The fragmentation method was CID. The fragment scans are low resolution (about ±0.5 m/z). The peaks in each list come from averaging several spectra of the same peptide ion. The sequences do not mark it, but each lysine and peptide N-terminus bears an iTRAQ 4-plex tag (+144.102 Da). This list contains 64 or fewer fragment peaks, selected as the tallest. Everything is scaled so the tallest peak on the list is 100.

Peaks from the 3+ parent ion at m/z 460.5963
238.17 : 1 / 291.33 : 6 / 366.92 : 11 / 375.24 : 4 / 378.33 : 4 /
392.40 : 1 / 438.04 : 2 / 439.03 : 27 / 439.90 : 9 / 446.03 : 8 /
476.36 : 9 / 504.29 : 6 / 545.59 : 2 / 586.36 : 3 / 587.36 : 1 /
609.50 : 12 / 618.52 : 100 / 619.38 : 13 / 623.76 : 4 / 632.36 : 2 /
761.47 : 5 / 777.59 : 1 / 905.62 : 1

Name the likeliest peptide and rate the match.
TEEKEPSK
Certainty: very high, 99%
Close rivals: none

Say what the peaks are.
  291.33 y1
  378.33 y2
  439.03 y5²⁺
  375.24 b2
  504.29 b3
  905.62 b5
  586.36 y4-H2O
  476.36 a3
  587.36 y4-H2O iso1

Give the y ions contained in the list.
y1, y2 and y5.

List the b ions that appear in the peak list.
b2, b3 and b5.

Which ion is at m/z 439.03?
At m/z 439.03 the ion is y5²⁺, which denotes the last 5 residues (KEPSK), charge 2+.